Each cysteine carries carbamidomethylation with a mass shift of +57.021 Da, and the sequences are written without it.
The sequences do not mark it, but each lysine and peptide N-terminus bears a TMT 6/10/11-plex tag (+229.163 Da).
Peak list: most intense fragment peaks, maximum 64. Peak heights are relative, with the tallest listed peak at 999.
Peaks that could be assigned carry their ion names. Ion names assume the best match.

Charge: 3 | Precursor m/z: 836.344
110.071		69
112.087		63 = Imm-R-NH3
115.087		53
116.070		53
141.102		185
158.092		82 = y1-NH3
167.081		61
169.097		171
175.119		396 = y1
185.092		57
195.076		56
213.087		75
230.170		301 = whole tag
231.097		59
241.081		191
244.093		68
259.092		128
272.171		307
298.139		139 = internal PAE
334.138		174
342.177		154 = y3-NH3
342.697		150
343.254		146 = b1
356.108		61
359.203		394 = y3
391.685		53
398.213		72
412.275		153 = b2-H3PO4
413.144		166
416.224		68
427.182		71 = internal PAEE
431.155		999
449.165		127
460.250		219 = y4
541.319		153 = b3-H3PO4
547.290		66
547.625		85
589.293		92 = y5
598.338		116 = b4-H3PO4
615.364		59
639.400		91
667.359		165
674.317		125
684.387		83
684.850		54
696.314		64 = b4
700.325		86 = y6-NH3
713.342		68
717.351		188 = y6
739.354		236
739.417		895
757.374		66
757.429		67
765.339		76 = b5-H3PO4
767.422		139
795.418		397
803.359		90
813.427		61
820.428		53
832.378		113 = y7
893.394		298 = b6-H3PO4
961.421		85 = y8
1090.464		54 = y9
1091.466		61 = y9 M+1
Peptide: LS[+79.9663]EGS[+79.9663]QPAEEEEDQETPSR
Posterior probability: 99%
Formula: C92[13C]4H154N25[15N]O48P2
Calculated monoisotopic mass: 2505.9989 Da
Explained intensity: 36%
Source protein: Apoptotic chromatin condensation inducer in the nucleus (ACIN1, Q9UKV3)
Residues: 239-257

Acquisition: Sampled organism(s): Homo sapiens. Sample details: strain: KKU-100; material: biliary tract cancer cells; extract: IMAC phosphopeptide enrichment. Proteins were digested with trypsin. Mass spectrometer used: Q Exactive.